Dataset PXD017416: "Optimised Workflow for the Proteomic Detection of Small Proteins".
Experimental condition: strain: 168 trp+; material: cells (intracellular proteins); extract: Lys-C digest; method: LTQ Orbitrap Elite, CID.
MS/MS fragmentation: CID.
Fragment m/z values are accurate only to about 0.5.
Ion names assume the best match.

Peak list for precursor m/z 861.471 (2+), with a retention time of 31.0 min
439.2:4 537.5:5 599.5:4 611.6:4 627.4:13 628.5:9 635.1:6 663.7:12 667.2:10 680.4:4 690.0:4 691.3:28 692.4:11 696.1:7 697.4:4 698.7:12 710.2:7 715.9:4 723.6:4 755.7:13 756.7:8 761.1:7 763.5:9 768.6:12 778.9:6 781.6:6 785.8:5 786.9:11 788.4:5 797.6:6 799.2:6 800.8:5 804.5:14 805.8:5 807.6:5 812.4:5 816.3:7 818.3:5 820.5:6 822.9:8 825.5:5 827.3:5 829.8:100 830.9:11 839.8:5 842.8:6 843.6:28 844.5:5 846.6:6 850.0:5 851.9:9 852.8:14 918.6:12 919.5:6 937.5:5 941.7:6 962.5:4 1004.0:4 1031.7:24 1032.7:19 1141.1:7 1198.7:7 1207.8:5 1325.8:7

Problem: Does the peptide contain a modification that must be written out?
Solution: Yes, this peptide has oxidation on M15.

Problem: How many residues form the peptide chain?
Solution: Its length is 19 residues.

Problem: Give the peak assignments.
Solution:
537.5  y5
691.3  y7 +PG
804.5  y8 +L
941.7  y9 +H
599.5  y13(2+)
1325.8  y15 +GA
663.7  y15(2+)
755.7  y17(2+) +IA
781.6  b10
918.6  b11 +H
1031.7  b12 +L
667.2  b15(2+) +PGM[+15.9949]
763.5  b10-18
852.8  p-18(2+)
919.5  b11 iso1
1032.7  b12 iso1

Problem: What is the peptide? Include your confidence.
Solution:
* VIIAGAGGAAHLPGM[+15.9949]TAAK	strong, 95%

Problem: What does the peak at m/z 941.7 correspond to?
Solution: You are looking at y9 at m/z 941.7, which corresponds to the last 9 residues (HLPGMTAAK), charge 1+.

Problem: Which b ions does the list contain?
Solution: b10, b11, b12 and b15.

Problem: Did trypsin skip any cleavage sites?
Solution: There are none.